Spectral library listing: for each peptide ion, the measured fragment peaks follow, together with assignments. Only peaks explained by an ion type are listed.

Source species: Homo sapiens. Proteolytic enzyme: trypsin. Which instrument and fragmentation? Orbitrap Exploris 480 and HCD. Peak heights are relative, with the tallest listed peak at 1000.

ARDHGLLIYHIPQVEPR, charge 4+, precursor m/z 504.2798
  1039.569	467 b9
  876.503	258 b8
  763.418	233 b7
  725.393	1000 y6
  628.343	241 y5
  500.283	243 y4
  438.758	258 b8²⁺
  382.214	421 b7²⁺
  363.200	424 y6²⁺
  272.171	529 y2
  269.130	187 b5²⁺
  175.119	602 y1
  136.076	548 imm(Y)
Assignment confidence: firm, 99%